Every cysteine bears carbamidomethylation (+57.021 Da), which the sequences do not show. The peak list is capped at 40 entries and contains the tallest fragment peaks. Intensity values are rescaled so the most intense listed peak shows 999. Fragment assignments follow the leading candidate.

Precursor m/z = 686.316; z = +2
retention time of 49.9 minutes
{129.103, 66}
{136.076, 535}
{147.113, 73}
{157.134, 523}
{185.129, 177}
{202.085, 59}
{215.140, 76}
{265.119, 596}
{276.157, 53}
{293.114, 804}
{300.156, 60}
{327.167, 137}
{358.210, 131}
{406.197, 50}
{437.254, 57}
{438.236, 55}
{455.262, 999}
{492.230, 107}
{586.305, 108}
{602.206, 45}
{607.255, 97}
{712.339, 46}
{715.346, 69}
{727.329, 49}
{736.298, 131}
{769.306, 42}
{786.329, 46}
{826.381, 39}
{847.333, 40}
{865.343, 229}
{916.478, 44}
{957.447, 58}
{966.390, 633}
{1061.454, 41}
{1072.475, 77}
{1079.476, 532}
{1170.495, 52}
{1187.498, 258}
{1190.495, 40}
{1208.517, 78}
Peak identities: 147.113 (y1 +K), 358.210 (y3 +PN), 455.262 (y4 +P), 586.305 (y5 +M), 715.346 (y6 +E), 957.447 (y8 +NQ), 1072.475 (y9 +D), 1187.498 (y10 +D), 185.129 (b2 +AI), 300.156 (b3 +D), 786.329 (b7), 129.103 (y1-H2O), 437.254 (y4-H2O), 438.236 (y4-NH3), 826.381 (y7-NH3), 769.306 (b7-NH3), 157.134 (a2)
Candidate peptides:
1. AIDDNQEMPPNK: firm
Modifications: none
Elemental formula: C56H90N16O22S
Theoretical neutral mass: 1370.6136 Da
Matched intensity: 39%
Bond coverage: 8 of 11
Order not fixed by the main ion series: A1-I2, N5-Q6, P10-N11
Probably mixed in: YEITEEDSEEK (2+, m/z 686.29): 276.157 (y2), 293.114 (b2), 406.197 (b3), 492.230 (y4), 607.255 (y5), 736.298 (y6), 865.343 (y7), 966.390 (y8), 1079.476 (y9), 1208.517 (y10)

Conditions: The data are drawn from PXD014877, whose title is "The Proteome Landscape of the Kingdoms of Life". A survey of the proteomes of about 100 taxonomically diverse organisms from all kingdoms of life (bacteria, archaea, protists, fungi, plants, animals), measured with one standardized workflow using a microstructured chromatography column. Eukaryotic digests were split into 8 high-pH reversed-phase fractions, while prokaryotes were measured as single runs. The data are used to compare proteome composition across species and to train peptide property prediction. The sample was digested using trypsin. MS instrument: Q Exactive | fragmentation: HCD.